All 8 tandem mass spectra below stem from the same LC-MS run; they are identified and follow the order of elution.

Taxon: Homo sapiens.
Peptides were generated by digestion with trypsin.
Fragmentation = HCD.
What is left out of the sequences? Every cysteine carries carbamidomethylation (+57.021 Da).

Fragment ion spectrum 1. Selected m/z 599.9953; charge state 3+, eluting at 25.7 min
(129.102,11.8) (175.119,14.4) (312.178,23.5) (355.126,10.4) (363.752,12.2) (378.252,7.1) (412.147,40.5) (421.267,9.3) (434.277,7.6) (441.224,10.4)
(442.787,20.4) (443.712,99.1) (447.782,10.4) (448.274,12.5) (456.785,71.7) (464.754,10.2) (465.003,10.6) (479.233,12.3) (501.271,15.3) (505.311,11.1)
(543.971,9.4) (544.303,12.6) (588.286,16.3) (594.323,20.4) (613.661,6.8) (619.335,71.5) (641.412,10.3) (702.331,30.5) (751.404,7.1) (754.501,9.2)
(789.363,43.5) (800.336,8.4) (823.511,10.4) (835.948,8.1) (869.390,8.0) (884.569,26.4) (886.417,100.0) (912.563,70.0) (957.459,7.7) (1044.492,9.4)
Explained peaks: 175.119 [y1 +R]; 312.178 [y2 +H]; 441.224 [y3 +E]; 588.286 [y4 +F]; 702.331 [y5 +N]; 789.363 [y6 +S]; 886.417 [y7 +P]; 443.712 [y7^2]; 957.459 [y8 +A]; 479.233 [y8^2]; 1044.492 [y9 +S]; 129.102 [b2^2 +KK]; 641.412 [b5 +RVE]; 754.501 [b6 +I]; 421.267 [b7^2 +S]; 912.563 [b8 +A]; 456.785 [b8^2]; 505.311 [b9^2 +P]; 869.390 [y7-NH3]; 823.511 [b7-H2O]; 447.782 [b8-H2O^2]; 448.274 [b8-NH3^2]; 884.569 [a8]; 594.323 [precursor-NH3^3]
Possible peptides:
1) KKRVEISAPSNFEHR 0.99
Modifications: none

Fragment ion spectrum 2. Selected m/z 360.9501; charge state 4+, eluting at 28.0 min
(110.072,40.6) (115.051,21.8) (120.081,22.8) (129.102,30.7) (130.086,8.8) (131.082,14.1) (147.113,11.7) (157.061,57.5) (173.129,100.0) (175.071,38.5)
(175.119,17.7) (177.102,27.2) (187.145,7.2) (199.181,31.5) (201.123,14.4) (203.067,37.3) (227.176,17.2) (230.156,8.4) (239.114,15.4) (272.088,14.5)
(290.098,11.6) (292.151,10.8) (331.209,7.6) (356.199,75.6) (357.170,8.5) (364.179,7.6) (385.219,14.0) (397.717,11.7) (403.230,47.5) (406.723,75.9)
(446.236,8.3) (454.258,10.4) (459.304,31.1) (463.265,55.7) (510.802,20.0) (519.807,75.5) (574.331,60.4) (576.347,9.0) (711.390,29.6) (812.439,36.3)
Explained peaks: 147.113 [y1 +K]; 459.304 [y4 +GRV]; 230.156 [y4^2]; 574.331 [y5 +D]; 711.390 [y6 +H]; 356.199 [y6^2]; 812.439 [y7 +T]; 406.723 [y7^2]; 463.265 [y8^2 +L]; 519.807 [y9^2 +L]; 576.347 [y10^2 +I]; 203.067 [b2 +SD]; 290.098 [b3 +S]; 129.102 [y1-H2O]; 130.086 [y1-NH3]; 397.717 [y7-H2O^2]; 454.258 [y8-H2O^2]; 510.802 [y9-H2O^2]; 272.088 [b3-H2O]; 175.071 [a2]; 173.129 [int(SI-CO)]; 199.181 [int(IL-CO)]; 201.123 [int(SI)]; 227.176 [int(IL)]; 239.114 [int(TH)]; 110.072 [imm(H)]
Possible peptides:
1) SDSILLTHDGRVK 0.99
Modifications: none

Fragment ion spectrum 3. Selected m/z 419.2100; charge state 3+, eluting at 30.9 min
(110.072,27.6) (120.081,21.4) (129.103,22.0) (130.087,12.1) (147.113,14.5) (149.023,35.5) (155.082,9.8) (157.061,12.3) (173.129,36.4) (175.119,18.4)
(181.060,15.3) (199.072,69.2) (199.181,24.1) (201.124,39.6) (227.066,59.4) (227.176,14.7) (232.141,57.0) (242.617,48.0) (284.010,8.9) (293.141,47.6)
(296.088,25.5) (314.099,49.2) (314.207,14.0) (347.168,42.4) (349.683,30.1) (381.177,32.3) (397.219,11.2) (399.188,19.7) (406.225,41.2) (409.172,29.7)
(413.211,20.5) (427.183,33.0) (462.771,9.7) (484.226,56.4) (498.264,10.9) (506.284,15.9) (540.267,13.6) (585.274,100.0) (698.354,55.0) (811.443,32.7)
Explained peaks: 175.119 [y1 +R]; 232.141 [y2 +G]; 347.168 [y3 +D]; 484.226 [y4 +H]; 242.617 [y4^2]; 585.274 [y5 +T]; 293.141 [y5^2]; 698.354 [y6 +L]; 349.683 [y6^2]; 811.443 [y7 +L]; 406.225 [y7^2]; 462.771 [y8^2 +I]; 506.284 [y9^2 +S]; 397.219 [y7-H2O^2]; 227.066 [b2-H2O]; 314.099 [b3-H2O]; 427.183 [b4-H2O]; 540.267 [b5-H2O]; 413.211 [precursor-H2O^3]; 173.129 [int(SI-CO)]; 199.181 [int(IL-CO)]; 201.124 [int(SI)]; 227.176 [int(IL)]; 314.207 [int(SIL)]; 110.072 [imm(H)]
Possible peptides:
1) [Acetyl]-SDSILLTHDGR 0.90
Modifications: acetylation on the N-terminus

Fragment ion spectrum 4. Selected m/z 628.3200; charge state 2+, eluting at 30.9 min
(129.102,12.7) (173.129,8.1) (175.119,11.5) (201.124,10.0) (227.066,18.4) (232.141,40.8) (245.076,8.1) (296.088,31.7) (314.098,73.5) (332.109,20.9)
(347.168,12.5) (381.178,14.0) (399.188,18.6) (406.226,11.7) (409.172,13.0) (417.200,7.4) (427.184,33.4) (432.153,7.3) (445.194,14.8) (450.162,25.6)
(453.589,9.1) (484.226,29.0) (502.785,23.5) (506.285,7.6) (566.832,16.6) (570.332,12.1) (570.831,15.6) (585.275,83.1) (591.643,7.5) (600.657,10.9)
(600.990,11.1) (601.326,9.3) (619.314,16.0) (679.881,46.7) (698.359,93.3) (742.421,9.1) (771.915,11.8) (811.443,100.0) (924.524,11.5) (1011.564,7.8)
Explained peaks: 175.119 [y1 +R]; 232.141 [y2 +G]; 347.168 [y3 +D]; 484.226 [y4 +H]; 585.275 [y5 +T]; 698.359 [y6 +L]; 811.443 [y7 +L]; 406.226 [y7^2]; 924.524 [y8 +I]; 1011.564 [y9 +S]; 506.285 [y9^2]; 245.076 [b2 +[Acetyl]-SD]; 332.109 [b3 +S]; 445.194 [b4 +I]; 227.066 [b2-H2O]; 314.098 [b3-H2O]; 427.184 [b4-H2O]; 417.200 [a4]; 619.314 [precursor-H2O^2]; 173.129 [int(SI-CO)]; 201.124 [int(SI)]
Possible peptides:
1) [Acetyl]-SDSILLTHDGR 0.99
Modifications: acetylation on the N-terminus

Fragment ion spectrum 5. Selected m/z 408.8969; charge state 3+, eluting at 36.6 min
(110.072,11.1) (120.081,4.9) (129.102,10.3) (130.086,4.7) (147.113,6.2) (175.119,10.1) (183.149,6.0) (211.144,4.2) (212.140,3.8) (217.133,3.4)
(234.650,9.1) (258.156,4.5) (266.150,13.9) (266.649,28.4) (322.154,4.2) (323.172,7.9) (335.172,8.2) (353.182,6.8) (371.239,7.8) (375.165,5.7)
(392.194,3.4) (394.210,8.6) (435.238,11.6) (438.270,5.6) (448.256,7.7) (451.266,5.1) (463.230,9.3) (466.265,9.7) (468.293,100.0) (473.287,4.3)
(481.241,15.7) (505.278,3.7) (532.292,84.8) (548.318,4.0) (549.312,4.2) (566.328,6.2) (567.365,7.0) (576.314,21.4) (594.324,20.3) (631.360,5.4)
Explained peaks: 175.119 [y1 +R]; 322.154 [y2 +M[Oxidation]]; 435.238 [y3 +L]; 532.292 [y4 +P]; 266.649 [y4^2]; 631.360 [y5 +V]; 323.172 [b4]; 394.210 [b5 +A]; 481.241 [b6 +S]; 594.324 [b7 +I]; 258.156 [y2-CH4SO]; 371.239 [y3-CH4SO]; 468.293 [y4-CH4SO]; 234.650 [y4-CH4SO^2]; 567.365 [y5-CH4SO]; 463.230 [b6-H2O]; 576.314 [b7-H2O]; 566.328 [a7]; 183.149 [int(PL-CO)]; 211.144 [int(PL)]; 266.150 [int(PPA)]; 353.182 [int(PPAS)]; 466.265 [int(PPASI)]
Possible peptides:
1) AGPPASIVPLM[Oxidation]R 0.99
Modifications: oxidation on M11

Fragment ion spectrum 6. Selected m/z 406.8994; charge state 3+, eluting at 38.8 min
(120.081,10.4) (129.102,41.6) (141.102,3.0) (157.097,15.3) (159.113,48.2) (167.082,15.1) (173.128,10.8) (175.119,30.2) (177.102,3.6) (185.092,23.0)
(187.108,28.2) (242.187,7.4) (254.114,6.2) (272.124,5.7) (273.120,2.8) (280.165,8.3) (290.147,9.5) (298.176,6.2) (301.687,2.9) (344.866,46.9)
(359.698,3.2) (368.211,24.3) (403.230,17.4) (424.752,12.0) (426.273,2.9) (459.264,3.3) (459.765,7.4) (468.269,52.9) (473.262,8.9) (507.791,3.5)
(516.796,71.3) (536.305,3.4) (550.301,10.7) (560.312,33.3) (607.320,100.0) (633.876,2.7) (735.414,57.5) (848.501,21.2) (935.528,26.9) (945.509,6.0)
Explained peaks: 175.119 [y1 +R]; 290.147 [y2 +D]; 403.230 [y3 +L]; 550.301 [y4 +F]; 607.320 [y5 +G]; 735.414 [y6 +K]; 368.211 [y6^2]; 848.501 [y7 +L]; 424.752 [y7^2]; 935.528 [y8 +S]; 468.269 [y8^2]; 516.796 [y9^2 +P]; 344.866 [y9^3]; 560.312 [y10^2 +S]; 187.108 [b2 +VS]; 273.120 [y2-NH3]; 359.698 [y6-NH3^2]; 459.264 [y8-H2O^2]; 507.791 [y9-H2O^2]; 298.176 [b6-NH3^2]; 159.113 [a2]; 157.097 [int(SP-CO)]; 167.082 [int(SP-H2O)]; 185.092 [int(SP)]; 242.187 [int(LK)]; 254.114 [int(SPS-H2O)]; 272.124 [int(SPS)]; 426.273 [int(PSLK)]; 120.081 [imm(F)]
Possible peptides:
1) VSPSLKGFLDR 0.99
Modifications: none

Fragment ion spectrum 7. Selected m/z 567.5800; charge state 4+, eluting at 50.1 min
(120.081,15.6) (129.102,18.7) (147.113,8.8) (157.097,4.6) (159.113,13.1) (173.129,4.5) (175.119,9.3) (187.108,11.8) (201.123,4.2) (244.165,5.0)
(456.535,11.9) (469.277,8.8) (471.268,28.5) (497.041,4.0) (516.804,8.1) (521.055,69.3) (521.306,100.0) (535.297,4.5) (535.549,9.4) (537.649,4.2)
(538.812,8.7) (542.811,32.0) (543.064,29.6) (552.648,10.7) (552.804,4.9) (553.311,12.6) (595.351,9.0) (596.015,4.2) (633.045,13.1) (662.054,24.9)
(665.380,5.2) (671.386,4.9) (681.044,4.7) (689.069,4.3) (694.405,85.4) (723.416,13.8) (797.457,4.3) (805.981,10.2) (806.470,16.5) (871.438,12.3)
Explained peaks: 175.119 [y1 +R]; 471.268 [y4 +PAQ]; 552.648 [y14^3]; 595.351 [y15^3 +K]; 633.045 [y16^3 +L]; 662.054 [y17^3 +S]; 694.405 [y18^3 +P]; 521.055 [y18^4]; 723.416 [y19^3 +S]; 542.811 [y19^4]; 187.108 [b2 +VS]; 159.113 [a2]; 120.081 [imm(F)]; 521.306 [y18^4+i]; 543.064 [y19^4+i]
Possible peptides:
1) VSPSLKGFLDRLLVRDPAQR 0.90
Modifications: none

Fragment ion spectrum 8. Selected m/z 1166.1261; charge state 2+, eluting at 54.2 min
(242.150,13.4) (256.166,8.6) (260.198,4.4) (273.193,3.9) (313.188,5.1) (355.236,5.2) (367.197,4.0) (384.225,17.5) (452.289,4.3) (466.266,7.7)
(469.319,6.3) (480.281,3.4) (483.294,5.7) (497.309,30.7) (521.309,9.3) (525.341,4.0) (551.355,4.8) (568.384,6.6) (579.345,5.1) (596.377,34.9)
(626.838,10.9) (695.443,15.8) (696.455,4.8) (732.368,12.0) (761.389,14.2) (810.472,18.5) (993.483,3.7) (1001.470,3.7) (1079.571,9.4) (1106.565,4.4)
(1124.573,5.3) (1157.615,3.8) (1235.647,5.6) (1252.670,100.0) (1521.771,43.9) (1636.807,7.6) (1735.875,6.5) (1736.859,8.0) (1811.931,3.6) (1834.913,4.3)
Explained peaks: 260.198 [y2 +IK]; 521.309 [y4 +NF]; 1252.670 [y10]; 626.838 [y10^2]; 1521.771 [y13 +PGD]; 761.389 [y13^2]; 1636.807 [y14 +D]; 1735.875 [y15 +V]; 256.166 [b3 +AAL]; 384.225 [b4 +Q]; 497.309 [b5 +L]; 596.377 [b6 +V]; 695.443 [b7 +V]; 810.472 [b8 +D]; 1079.571 [b11 +PGD]; 1235.647 [y10-NH3]; 367.197 [b4-NH3]; 480.281 [b5-NH3]; 579.345 [b6-NH3]; 568.384 [a6]; 1157.615 [precursor-NH3^2]; 242.150 [int(LQ)]; 313.188 [int(ALQ)]; 355.236 [int(LQL)]; 732.368 [int(PRSYLD)]
Possible peptides:
1) AALQLVVDPGDPRSYLDNFIK 0.90
Modifications: none